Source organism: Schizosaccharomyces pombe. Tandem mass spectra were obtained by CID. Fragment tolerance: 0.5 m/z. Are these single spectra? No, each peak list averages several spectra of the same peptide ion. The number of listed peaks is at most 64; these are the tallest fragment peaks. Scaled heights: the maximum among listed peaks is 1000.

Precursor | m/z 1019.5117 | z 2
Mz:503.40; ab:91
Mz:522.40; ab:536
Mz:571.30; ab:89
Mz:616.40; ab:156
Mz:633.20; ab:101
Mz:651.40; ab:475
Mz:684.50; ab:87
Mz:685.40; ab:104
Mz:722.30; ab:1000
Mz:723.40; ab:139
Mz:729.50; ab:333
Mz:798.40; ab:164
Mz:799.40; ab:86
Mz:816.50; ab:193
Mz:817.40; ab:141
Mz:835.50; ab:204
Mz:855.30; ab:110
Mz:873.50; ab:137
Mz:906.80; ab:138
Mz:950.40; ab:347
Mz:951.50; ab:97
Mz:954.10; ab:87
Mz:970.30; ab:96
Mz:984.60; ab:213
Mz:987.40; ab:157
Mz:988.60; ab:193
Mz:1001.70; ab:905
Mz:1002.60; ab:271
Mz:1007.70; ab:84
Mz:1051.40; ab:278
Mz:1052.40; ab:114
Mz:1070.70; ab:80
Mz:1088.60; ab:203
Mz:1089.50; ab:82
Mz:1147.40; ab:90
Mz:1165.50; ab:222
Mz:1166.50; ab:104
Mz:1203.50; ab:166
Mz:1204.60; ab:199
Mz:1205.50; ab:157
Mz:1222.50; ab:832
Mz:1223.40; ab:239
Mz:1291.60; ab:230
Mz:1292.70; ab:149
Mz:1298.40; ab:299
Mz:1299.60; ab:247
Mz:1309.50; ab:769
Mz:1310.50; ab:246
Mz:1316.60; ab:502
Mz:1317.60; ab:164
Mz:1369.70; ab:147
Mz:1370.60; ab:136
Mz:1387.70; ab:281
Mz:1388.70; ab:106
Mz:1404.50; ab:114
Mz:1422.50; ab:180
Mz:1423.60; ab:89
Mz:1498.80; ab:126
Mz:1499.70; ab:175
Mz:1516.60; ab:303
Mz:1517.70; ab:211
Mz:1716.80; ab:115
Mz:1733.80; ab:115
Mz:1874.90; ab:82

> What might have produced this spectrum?
LIFELLSGNTDIAEGC[Carbamidomethyl]GTK - 99%

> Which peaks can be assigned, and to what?
522.40 [y5], 651.40 [y6], 722.30 [y7], 835.50 [y8], 950.40 [y9], 1051.40 [y10], 1165.50 [y11], 1222.50 [y12], 1309.50 [y13], 1422.50 [y14], 503.40 [b4], 616.40 [b5], 729.50 [b6], 816.50 [b7], 873.50 [b8], 987.40 [b9], 1088.60 [b10], 1203.50 [b11], 1316.60 [b12], 1387.70 [b13], 1516.60 [b14], 1733.80 [b16], 633.20 [y6-H2O], 1147.40 [y11-H2O], 1204.60 [y12-H2O], 1291.60 [y13-H2O], 798.40 [b7-H2O], 855.30 [b8-H2O], 1070.70 [b10-H2O], 1369.70 [b13-H2O], 1498.80 [b14-H2O], 1499.70 [b14-NH3], 1716.80 [b16-NH3], 1874.90 [b18-NH3], 723.40 [y7 isotope], 799.40 [b7-H2O isotope], 951.50 [y9 isotope], 1052.40 [y10 isotope], 1089.50 [b10 isotope], 1166.50 [y11 isotope], 1205.50 [y12-H2O isotope], 1223.40 [y12 isotope], 1292.70 [y13-H2O isotope], 1310.50 [y13 isotope], 1317.60 [b12 isotope], 1370.60 [b13-H2O isotope], 1388.70 [b13 isotope], 1423.60 [y14 isotope], 1517.70 [b14 isotope]

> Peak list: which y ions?
y5, y6, y7, y8, y9, y10, y11, y12, y13 and y14.

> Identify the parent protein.
Nucleoporin nup189 (nup189, Q9UTK4), residues 1426 to 1444.